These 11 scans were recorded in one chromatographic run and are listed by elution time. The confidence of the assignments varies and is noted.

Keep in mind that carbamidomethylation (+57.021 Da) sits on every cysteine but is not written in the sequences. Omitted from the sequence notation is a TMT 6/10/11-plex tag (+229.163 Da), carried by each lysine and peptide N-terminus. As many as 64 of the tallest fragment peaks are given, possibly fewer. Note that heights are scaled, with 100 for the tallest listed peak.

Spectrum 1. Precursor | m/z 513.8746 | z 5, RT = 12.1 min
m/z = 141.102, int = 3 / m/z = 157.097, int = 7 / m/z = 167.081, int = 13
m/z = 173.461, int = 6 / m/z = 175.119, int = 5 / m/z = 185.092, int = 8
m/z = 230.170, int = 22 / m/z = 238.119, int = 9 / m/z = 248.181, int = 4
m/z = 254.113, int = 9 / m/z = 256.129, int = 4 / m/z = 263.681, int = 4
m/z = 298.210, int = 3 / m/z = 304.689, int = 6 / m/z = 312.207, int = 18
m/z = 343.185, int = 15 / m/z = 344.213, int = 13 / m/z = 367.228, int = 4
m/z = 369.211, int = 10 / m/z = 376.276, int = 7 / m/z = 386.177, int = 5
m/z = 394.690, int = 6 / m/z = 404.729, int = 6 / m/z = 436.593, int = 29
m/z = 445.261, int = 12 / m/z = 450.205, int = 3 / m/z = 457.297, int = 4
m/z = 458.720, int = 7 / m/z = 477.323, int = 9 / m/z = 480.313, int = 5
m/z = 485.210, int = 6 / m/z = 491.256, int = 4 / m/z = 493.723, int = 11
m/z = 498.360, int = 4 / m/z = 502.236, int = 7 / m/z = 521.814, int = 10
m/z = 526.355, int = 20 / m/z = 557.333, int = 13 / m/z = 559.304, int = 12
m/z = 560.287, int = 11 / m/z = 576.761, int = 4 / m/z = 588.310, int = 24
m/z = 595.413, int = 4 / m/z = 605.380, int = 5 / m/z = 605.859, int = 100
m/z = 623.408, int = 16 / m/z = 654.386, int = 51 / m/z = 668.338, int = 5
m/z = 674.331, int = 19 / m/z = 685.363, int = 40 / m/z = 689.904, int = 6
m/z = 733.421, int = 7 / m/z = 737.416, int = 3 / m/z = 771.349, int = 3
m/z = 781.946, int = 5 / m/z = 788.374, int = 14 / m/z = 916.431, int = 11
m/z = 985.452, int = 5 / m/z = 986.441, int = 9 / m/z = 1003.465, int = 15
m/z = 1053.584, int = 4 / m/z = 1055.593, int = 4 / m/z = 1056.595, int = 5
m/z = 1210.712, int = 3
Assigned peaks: y1 (175.119), y4 (491.256), y5 (588.310), y6 (685.363), y6 2+ (343.185), y7 2+ (521.814), y8 2+ (557.333), y9 (1210.712), y9 2+ (605.859), y10 2+ (654.386), y10 3+ (436.593), y11 2+ (689.904), y12 2+ (733.421), y13 2+ (781.946), b1 (344.213), b2 (445.261), b3 (560.287), b4 (674.331), b5 (788.374), b6 (916.431), b7 (1003.465), y6-NH3 (668.338), b5-NH3 (771.349), b7-H2O (985.452), b7-NH3 (986.441), int(SP-CO) (157.097), int(SP-H2O) (167.081), int(SP) (185.092), int(PSA-H2O) (238.119), int(PSA) (256.129), int(PAK) (526.355), int(PPAK) (623.408), intact tag (230.170)
Rank 1: NTN[Deamidated]NNQSPSAPPAKPPSTQR
Confidence: 0.50
Other contenders: NTNN[Deamidated]NQSPSAPPAKPPSTQR [0.45]
Positional isomers that this scan does not fully resolve.
From protein: A-kinase anchor protein 4 (AKAP4, Q5JQC9) | Species: Homo sapiens

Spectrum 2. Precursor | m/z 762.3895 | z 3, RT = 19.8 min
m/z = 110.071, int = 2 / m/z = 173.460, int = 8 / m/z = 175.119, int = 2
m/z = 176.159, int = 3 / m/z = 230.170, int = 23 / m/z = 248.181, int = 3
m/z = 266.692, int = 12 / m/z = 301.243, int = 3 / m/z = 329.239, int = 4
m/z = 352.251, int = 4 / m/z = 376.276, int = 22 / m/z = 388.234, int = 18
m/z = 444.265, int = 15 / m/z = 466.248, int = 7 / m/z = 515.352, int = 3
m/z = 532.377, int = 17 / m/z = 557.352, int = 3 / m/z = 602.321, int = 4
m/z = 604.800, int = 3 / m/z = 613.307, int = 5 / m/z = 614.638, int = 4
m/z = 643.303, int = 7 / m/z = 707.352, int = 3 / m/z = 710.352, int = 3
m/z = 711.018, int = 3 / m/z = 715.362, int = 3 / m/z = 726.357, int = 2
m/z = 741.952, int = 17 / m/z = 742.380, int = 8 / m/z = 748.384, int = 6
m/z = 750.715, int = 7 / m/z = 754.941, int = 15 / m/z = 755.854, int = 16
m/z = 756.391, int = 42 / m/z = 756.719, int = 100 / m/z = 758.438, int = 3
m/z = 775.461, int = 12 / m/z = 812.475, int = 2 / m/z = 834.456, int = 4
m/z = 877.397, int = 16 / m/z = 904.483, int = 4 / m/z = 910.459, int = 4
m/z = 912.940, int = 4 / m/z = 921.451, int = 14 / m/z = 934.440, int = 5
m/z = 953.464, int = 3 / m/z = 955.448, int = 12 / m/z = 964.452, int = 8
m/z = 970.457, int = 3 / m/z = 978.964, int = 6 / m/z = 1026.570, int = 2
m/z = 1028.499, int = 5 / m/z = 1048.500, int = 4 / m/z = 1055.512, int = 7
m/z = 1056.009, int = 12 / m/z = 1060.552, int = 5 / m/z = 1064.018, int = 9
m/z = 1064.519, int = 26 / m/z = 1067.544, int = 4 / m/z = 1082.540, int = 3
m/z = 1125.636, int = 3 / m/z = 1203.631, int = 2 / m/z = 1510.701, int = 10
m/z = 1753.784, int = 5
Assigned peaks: y1 (376.276), y2 (532.377), y2 2+ (266.692), y4 (775.461), y4 2+ (388.234), y8 (1203.631), y8 2+ (602.321), y10 2+ (726.357), y13 2+ (921.451), y13 3+ (614.638), y14 2+ (978.964), b1 (329.239), b2 (444.265), b3 (557.352), b5 (834.456), b7 (1082.540), b11 (1510.701), b13 (1753.784), b14 2+ (955.448), y2-NH3 (515.352), y4-NH3 (758.438), y13-NH3 2+ (912.940), y14-NH3 2+ (970.457), b7-H2O (1064.519), a1 (301.243), parent-H2O 3+ (756.391), parent-NH3 3+ (756.719), intact tag (230.170)
Rank 1: VDLYNPEGQQDQDRK with a sodium ion in place of a proton (+21.982 Da); the site is not settled
Confidence: 0.90
Other contenders: n/a
From protein: A-kinase anchor protein 4 (AKAP4, Q5JQC9) | Species: Homo sapiens

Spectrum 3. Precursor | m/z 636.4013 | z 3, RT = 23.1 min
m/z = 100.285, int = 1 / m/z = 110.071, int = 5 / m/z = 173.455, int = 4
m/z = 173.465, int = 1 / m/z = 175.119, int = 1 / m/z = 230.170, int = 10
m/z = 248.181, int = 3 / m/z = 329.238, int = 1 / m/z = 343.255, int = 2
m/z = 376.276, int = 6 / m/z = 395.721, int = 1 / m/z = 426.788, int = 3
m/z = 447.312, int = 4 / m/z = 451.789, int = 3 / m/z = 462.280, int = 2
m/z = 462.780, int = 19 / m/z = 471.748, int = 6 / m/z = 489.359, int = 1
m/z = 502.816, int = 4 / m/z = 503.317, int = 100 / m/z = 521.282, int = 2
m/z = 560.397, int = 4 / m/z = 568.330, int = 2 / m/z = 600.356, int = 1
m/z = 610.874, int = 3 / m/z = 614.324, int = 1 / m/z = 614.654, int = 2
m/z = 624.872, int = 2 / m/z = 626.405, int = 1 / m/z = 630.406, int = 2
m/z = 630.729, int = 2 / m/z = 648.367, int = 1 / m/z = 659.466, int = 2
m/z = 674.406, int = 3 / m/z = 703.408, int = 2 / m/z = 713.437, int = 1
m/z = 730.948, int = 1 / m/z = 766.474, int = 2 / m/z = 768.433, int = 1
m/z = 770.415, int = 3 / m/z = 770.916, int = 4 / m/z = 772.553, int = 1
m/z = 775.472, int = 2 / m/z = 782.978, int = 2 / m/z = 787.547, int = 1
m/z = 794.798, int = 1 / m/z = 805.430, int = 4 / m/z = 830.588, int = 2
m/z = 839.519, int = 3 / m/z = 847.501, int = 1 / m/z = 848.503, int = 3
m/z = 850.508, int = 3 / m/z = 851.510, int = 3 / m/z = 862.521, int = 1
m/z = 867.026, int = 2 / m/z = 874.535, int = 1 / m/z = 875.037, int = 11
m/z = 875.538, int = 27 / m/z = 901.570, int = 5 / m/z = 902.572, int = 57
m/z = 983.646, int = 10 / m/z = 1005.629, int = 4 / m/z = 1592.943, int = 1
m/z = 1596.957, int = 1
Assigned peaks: -
Rank 1: unidentified

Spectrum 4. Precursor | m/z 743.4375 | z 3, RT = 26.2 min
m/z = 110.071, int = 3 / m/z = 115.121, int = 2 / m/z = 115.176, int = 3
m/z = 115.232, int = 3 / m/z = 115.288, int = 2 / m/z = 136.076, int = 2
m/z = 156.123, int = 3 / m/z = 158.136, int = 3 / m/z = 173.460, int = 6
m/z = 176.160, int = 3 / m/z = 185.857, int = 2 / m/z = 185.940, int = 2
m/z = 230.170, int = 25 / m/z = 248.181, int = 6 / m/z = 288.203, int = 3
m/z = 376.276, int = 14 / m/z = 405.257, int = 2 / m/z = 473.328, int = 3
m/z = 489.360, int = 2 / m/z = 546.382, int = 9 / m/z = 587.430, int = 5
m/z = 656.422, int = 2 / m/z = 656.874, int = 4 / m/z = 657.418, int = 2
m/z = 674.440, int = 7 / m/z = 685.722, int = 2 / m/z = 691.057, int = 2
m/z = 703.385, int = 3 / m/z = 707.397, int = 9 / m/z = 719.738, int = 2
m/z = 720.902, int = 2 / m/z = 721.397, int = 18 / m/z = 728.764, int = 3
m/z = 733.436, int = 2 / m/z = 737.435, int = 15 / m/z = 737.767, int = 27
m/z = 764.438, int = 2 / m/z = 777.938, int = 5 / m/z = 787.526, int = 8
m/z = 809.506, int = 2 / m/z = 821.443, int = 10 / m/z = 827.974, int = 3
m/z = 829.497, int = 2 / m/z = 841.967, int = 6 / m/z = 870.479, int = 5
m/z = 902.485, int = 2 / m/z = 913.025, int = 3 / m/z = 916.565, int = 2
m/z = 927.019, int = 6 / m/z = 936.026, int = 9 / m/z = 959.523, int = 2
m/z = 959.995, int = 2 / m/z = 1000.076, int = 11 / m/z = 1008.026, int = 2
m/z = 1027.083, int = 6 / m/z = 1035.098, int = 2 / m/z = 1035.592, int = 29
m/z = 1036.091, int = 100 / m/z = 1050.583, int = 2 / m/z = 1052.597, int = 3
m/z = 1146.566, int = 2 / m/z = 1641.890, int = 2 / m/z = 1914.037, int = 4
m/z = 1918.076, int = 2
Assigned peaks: -
Rank 1: unknown

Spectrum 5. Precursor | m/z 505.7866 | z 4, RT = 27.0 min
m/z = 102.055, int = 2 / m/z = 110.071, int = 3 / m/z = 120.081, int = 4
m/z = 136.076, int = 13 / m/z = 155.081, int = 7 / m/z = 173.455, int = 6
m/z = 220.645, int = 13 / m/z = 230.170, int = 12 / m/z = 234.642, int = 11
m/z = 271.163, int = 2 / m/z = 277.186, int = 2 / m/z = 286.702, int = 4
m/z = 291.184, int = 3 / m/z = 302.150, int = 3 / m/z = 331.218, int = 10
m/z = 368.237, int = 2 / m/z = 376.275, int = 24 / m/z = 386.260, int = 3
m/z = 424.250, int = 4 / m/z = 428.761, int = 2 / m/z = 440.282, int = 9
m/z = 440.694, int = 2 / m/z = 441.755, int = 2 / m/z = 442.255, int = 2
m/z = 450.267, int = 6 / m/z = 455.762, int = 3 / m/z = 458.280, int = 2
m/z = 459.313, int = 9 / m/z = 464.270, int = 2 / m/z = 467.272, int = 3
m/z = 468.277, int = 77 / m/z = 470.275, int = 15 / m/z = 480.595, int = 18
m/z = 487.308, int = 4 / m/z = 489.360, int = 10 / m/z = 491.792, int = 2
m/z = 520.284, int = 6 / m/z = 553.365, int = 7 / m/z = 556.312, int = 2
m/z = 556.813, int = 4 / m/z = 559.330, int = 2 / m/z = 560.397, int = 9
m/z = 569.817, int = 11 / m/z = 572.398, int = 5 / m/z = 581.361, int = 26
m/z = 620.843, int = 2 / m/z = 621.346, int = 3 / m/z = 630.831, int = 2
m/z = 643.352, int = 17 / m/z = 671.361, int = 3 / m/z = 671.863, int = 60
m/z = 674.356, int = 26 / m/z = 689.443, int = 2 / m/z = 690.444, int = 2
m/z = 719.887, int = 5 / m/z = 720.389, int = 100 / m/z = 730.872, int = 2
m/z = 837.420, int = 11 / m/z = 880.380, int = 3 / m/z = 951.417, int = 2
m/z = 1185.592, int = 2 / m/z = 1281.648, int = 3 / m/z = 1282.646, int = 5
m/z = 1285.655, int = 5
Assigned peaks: y1 (376.275), y2 (489.360), y3 (560.397), y4 (689.443), y7 2+ (520.284), y8 2+ (569.817), y9 2+ (643.352), y10 2+ (671.863), y11 2+ (720.389), b1 (331.218), b2 (468.277), b2 2+ (234.642), b3 (581.361), b3 2+ (291.184), b6 2+ (441.755), b9 2+ (630.831), b11 2+ (730.872), b2-H2O (450.267), a2 (440.282), a3 (553.365), int(PG) (155.081), int(PGF) (302.150), imm E (102.055), imm H (110.071), imm F (120.081), intact tag (230.170), b6 2+ isotope (442.255)
Rank 1: THLPGFVEQAEALK plus a sodium ion in place of a proton (+21.982 Da), site not determined
Confidence: 0.90
Other contenders: n/a
From protein: Peroxiredoxin-5, mitochondrial (PRDX5, P30044) | Species: Homo sapiens

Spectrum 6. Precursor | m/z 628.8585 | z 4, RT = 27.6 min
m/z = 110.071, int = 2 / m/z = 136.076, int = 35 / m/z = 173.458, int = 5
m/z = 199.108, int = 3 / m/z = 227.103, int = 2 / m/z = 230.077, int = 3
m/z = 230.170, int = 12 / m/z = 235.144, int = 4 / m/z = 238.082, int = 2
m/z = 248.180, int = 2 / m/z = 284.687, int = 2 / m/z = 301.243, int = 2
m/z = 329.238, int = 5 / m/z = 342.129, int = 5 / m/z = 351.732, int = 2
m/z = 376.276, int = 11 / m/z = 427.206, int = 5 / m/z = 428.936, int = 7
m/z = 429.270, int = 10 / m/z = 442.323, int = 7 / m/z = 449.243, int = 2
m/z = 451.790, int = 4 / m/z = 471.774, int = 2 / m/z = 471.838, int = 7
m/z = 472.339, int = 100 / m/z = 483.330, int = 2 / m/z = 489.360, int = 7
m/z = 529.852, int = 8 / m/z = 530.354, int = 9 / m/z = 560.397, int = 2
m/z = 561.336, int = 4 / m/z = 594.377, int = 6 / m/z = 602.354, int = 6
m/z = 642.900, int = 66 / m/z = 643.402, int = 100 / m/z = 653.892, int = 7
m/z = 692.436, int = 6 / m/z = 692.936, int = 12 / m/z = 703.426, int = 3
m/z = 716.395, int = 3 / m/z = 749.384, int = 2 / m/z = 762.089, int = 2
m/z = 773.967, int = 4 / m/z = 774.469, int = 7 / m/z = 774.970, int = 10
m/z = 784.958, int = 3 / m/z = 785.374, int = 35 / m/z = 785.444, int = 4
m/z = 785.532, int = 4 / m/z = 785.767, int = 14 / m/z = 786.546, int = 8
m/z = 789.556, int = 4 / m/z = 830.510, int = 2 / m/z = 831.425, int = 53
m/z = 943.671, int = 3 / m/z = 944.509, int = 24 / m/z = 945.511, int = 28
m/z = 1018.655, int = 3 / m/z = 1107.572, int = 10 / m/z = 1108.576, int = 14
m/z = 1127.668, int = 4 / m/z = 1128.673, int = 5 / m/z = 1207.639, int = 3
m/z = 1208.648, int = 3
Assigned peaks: -
Rank 1: not identified

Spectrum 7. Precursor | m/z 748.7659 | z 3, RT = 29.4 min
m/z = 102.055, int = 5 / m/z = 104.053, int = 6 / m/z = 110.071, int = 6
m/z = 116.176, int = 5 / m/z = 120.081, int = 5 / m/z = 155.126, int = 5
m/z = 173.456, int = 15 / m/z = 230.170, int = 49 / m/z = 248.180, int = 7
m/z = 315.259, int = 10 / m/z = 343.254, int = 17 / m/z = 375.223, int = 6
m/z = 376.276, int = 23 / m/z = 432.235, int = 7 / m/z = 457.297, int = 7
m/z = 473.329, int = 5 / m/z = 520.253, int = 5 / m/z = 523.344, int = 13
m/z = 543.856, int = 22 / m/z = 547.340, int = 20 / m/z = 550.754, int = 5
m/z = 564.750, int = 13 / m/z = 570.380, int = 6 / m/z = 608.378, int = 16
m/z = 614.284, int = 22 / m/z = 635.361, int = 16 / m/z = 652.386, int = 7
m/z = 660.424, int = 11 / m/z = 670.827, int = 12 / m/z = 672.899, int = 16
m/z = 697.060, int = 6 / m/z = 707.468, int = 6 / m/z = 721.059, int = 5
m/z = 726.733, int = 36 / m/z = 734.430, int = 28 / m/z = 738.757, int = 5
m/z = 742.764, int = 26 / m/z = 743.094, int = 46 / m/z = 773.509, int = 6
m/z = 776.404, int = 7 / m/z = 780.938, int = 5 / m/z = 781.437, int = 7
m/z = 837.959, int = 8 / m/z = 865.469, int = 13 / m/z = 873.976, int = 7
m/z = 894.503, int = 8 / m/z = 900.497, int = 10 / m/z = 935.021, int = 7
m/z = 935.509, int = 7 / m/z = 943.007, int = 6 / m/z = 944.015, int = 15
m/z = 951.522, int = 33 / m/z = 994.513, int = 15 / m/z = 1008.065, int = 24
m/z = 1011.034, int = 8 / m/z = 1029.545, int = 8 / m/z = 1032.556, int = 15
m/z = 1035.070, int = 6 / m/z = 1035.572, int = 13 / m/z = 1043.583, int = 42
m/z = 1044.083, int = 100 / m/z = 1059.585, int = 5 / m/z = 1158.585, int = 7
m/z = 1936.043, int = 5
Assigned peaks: -
Rank 1: no peptide assigned

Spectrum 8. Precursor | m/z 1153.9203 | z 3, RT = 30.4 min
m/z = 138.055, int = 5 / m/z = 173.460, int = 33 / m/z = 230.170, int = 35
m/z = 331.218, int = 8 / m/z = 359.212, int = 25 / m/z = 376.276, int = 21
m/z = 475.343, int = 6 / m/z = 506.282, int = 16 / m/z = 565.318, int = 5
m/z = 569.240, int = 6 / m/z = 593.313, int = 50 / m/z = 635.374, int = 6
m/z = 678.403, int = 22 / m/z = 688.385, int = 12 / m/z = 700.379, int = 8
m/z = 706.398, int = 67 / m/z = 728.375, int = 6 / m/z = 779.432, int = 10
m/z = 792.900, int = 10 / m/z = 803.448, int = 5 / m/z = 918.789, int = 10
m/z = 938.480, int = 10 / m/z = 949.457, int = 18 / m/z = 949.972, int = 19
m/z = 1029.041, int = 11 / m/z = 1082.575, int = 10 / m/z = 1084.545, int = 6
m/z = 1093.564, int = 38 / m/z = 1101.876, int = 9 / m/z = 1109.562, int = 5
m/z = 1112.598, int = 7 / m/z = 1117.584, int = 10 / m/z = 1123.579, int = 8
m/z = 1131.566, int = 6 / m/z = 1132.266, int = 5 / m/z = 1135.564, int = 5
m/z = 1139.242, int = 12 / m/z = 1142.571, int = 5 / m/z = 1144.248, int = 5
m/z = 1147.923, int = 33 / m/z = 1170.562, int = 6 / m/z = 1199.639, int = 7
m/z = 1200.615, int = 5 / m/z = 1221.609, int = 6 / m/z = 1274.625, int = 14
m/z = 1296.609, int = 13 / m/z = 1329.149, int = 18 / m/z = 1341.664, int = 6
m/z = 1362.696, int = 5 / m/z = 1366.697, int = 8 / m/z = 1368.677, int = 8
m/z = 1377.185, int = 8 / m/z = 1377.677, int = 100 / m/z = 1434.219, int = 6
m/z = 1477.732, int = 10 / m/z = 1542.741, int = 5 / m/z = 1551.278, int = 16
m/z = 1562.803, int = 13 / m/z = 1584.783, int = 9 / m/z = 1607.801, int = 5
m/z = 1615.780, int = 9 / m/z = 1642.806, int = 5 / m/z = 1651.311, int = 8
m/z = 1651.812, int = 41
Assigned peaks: -
Rank 1: none found

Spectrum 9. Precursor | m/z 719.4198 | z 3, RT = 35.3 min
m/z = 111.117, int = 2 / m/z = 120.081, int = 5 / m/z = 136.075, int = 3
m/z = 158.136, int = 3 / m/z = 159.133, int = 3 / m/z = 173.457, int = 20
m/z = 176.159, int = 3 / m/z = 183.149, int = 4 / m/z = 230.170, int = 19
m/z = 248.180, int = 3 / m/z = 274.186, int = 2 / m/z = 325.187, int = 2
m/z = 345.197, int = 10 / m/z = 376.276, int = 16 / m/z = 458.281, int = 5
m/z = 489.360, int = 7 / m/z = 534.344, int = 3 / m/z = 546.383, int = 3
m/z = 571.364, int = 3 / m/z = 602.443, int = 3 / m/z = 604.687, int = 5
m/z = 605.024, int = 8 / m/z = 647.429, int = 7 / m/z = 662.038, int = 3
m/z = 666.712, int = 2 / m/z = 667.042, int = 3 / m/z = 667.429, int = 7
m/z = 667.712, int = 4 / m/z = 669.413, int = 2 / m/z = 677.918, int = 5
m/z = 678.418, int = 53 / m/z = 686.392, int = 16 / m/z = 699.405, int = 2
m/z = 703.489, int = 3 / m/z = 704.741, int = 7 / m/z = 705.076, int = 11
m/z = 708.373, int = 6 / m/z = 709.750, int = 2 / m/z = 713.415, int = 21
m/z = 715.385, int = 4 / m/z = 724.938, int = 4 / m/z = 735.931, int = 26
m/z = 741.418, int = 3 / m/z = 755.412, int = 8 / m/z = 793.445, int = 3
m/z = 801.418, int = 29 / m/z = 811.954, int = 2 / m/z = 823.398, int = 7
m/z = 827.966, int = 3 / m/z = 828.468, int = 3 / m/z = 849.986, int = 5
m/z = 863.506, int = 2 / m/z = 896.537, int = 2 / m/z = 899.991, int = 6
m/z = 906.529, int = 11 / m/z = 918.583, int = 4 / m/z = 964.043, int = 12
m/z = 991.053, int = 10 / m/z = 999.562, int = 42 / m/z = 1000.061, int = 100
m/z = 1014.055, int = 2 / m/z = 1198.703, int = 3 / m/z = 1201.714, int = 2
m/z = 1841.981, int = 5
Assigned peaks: y1 (376.276), y3 (534.344), y4 (647.429), y8 2+ (678.418), y9 2+ (735.931), y10 2+ (793.445), y11 2+ (849.986), y12 2+ (906.529), y12 3+ (604.687), b1 (345.197), b2 (458.281), b3 (571.364), b4 (686.392), b5 (801.418), b9 2+ (755.412), b10 2+ (811.954), y8-H2O 2+ (669.413), parent-H2O 3+ (713.415), intact tag (230.170), y12 3+ isotope (605.024)
Rank 1: DLLDDLKSELTGK and a sodium ion in place of a proton (+21.982 Da), position not fixed by the fragments
Confidence: 0.90
Other contenders: n/a
From protein: Annexin A5 (ANXA5, P08758) | Species: Homo sapiens

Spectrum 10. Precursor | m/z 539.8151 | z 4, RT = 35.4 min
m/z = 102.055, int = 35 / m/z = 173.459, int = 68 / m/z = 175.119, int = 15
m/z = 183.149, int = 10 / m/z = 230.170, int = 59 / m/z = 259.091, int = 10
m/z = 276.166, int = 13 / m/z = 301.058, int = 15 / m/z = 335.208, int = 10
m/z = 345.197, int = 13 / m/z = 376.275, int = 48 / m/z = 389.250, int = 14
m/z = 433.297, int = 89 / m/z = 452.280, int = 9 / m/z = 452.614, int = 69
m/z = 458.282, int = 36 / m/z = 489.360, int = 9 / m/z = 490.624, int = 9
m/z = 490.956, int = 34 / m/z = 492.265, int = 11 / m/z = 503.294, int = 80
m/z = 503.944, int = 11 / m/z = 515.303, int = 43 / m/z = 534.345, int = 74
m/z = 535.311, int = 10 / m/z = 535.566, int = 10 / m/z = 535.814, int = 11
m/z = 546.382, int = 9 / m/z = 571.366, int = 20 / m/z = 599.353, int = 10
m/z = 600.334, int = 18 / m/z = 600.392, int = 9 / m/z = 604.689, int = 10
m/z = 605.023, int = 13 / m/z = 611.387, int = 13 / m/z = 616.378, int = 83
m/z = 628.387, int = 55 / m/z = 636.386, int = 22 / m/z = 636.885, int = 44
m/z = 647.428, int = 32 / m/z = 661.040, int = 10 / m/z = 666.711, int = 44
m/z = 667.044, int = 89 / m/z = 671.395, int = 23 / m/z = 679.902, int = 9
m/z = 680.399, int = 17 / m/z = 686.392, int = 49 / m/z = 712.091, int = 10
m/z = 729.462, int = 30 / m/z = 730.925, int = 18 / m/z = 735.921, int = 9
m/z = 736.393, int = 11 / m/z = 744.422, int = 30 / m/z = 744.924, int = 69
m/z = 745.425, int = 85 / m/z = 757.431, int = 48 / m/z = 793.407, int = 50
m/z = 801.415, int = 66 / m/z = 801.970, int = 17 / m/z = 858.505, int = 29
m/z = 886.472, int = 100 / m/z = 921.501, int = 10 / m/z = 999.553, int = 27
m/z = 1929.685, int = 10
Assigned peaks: y1 (376.275), y2 (433.297), y3 (534.345), y4 (647.428), y8 3+ (452.614), y9 3+ (490.956), y12 3+ (604.689), b1 (345.197), b2 (458.282), b3 (571.366), b4 (686.392), b5 (801.415), b7 2+ (636.386), b8 2+ (679.902), parent-H2O 4+ (535.311), intact tag (230.170), parent-H2O 4+ isotope (535.566), parent-H2O 4+ 2nd isotope (535.814), y12 3+ isotope (605.023)
Rank 1: DLLDDLKSELTGK, carrying a sodium ion in place of a proton (+21.982 Da) at an undetermined site
Confidence: 0.90
Other contenders: n/a
From protein: Annexin A5 (ANXA5, P08758) | Species: Homo sapiens

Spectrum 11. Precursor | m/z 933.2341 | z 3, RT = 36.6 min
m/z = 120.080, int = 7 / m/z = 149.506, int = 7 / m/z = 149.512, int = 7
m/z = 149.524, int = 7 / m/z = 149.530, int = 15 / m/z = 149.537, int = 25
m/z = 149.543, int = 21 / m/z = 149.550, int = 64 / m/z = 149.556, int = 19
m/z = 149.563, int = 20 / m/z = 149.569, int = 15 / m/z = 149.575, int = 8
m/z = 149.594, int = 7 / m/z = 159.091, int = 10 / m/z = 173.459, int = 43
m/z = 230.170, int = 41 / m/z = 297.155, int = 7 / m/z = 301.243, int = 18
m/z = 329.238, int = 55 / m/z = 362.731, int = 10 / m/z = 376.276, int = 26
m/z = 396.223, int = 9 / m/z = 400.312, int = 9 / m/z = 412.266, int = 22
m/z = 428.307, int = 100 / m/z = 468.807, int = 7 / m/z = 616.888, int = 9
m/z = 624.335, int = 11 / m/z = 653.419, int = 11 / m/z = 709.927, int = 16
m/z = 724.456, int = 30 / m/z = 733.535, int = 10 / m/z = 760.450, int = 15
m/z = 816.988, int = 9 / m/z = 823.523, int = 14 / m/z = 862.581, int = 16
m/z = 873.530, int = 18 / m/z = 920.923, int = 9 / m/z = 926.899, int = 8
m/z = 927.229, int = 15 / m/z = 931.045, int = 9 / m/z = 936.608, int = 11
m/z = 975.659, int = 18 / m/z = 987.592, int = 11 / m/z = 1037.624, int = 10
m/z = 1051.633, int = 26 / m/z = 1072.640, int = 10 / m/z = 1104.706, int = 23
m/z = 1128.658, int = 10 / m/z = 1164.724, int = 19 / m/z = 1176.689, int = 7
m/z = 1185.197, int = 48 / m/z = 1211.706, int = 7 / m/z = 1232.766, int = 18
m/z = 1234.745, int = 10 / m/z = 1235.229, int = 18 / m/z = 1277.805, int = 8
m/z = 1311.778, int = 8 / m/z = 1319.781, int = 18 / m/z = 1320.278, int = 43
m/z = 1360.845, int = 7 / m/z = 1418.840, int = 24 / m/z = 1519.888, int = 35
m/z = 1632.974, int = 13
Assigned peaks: y1 (376.276), y2 (733.535), y3 (862.581), y4 (975.659), y5 (1104.706), y6 (1232.766), y6 2+ (616.888), y7 (1418.840), y7 2+ (709.927), y8 (1519.888), y8 2+ (760.450), y9 (1632.974), y9 2+ (816.988), y10 2+ (873.530), y11 2+ (931.045), y12 2+ (987.592), y14 2+ (1072.640), y16 2+ (1185.197), y17 2+ (1234.745), b1 (329.238), b2 (428.307), b4 (653.419), b5 (724.456), b6 (823.523), b7 (936.608), b8 (1051.633), b9 (1164.724), b10 (1277.805), y16-NH3 2+ (1176.689), b11-H2O (1360.845), a1 (301.243), a2 (400.312), parent-H2O 3+ (926.899), parent-NH3 3+ (927.229), int(PQA) (297.155), int(VPQA) (396.223), int(PQAVLD) (624.335), imm W (159.091), intact tag (230.170)
Rank 1: VVPQAVLDLLTWQELEKK as its M+1 isotope
Confidence: 0.99
Other contenders: n/a
Mods: only the fixed ones | Calculated monoisotopic mass: 2795.6769 Da | From protein: E3 ubiquitin-protein ligase HECTD3 (HECTD3, Q5T447) | Species: Homo sapiens

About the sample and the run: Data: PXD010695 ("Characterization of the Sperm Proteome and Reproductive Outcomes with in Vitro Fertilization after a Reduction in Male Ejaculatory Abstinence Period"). The sample derives from Homo sapiens. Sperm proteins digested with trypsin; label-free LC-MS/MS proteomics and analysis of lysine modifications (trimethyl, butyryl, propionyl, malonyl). Recorded for this sample: material: sperm from semen; clinical group: normal. Proteins were subjected to digestion with trypsin. Acquisition details: instrument Orbitrap Fusion, fragmentation HCD.